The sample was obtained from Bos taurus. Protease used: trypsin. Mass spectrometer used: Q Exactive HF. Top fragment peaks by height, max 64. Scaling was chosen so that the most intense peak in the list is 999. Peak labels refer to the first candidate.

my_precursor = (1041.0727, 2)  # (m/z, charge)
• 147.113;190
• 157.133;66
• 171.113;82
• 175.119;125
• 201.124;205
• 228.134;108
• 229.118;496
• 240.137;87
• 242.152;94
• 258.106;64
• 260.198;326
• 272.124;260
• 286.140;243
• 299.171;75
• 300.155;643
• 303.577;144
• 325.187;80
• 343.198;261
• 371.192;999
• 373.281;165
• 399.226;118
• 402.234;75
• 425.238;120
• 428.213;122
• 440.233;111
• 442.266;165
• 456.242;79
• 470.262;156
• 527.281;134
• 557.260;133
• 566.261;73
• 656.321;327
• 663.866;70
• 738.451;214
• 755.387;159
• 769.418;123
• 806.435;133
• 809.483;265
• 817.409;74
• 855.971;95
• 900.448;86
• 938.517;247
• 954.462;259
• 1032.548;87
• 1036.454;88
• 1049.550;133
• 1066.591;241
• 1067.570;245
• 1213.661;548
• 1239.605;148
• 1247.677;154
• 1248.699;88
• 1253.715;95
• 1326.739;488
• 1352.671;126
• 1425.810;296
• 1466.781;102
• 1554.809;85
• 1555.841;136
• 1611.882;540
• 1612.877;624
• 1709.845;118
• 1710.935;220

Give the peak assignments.
| m/z | ion |
|---|---|
| 147.113 | y1 +K |
| 260.198 | y2 +L |
| 373.281 | y3 +I |
| 738.451 | y6 +HEV |
| 809.483 | y7 +A |
| 938.517 | y8 +E |
| 1066.591 | y9 +Q |
| 1213.661 | y10 +F |
| 1326.739 | y11 +L |
| 663.866 | y11^2+ |
| 1425.810 | y12 +V |
| 1611.882 | y14 +GE |
| 806.435 | y14^2+ |
| 1710.935 | y15 +V |
| 855.971 | y15^2+ |
| 229.118 | b2 +VE |
| 300.155 | b3 +A |
| 371.192 | b4 +A |
| 470.262 | b5 +V |
| 527.281 | b6 +G |
| 656.321 | b7 +E |
| 755.387 | b8 +V |
| 1049.550 | y9-NH3 |
| 769.418 | y13-NH3^2+ |
| 201.124 | a2 |
| 343.198 | a4 |
| 442.266 | a5 |
| 1032.548 | precursor-NH3^2+ |
| 171.113 | int(AV) |
| 228.134 | int(AVG) |
| 242.152 | int(AAV) |
| 258.106 | int(QE) |
| 272.124 | int(EAA) |
| 286.140 | int(VGE) |
| 299.171 | int(AAVG) |
| 399.226 | int(GEVL) |
| 1612.877 | y14 iso1 |

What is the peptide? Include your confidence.
VEAAVGEVLFQEAHEVILK, probability 90%

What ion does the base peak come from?
The peak at m/z 371.192 is b4: the first 4 residues (VEAA), charge 1+.

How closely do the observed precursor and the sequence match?
Calculated m/z 1041.0675 implies an error of +5.0 ppm.

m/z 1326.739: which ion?
Ion y11 is the peak at m/z 1326.739: the last 11 residues (LFQEAHEVILK), charge 1+.